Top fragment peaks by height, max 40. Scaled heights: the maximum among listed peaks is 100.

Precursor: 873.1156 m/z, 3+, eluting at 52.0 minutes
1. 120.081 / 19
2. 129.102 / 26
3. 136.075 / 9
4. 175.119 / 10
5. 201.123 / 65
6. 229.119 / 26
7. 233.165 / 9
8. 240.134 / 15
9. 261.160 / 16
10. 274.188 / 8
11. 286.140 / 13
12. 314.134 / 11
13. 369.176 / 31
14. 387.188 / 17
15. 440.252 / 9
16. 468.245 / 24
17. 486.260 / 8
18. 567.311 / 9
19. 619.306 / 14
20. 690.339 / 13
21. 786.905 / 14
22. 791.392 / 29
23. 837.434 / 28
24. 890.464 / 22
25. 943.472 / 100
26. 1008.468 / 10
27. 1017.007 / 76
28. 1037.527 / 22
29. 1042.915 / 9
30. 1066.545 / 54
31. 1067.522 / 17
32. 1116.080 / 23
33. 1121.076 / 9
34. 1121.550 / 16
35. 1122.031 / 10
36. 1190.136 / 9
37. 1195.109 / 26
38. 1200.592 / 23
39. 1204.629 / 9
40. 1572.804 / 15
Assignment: DIGTVVFPDTPFKYFVTASEEVR (confidence 99%)
Modifications: none
Elemental formula: C122H181N27O37
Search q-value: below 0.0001
Stretches of unproven order: D1-I2, P8-D9, P11-K13, S19-E21
Assignments: 120.081 [imm F]; 136.075 [imm Y]; 175.119 [y1]; 201.123 [a2]; 229.119 [b2]; 274.188 [y2]; 286.140 [b3]; 314.134 [int. PDT]; 369.176 [b4-H2O]; 387.188 [b4]; 468.245 [b5-H2O]; 486.260 [b5]; 567.311 [b6-H2O]; 619.306 [y5]; 690.339 [y6]; 786.905 [y13 2+]; 791.392 [y7]; 837.434 [y14 2+]; 890.464 [y8]; 943.472 [y16 2+]; 1017.007 [y17 2+]; 1037.527 [y9]; 1066.545 [y18 2+]; 1116.080 [y19 2+]; 1195.109 [y21 2+]; 1200.592 [y10]; 1572.804 [y13]

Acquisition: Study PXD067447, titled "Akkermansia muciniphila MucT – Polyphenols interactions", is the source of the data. The sample was sourced from Akkermansia muciniphila ATCC BAA-835. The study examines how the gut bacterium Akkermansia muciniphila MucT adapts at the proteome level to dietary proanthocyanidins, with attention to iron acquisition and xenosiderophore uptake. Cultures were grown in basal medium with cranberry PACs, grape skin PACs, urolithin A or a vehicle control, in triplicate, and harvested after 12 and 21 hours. Sample conditions: strain: MucT (ATCC BAA-835); material: cells; medium: basal medium; treatment: vehicle control; time: 12 h. The sample was digested using trypsin. Acquisition: HCD on Orbitrap Exploris 480.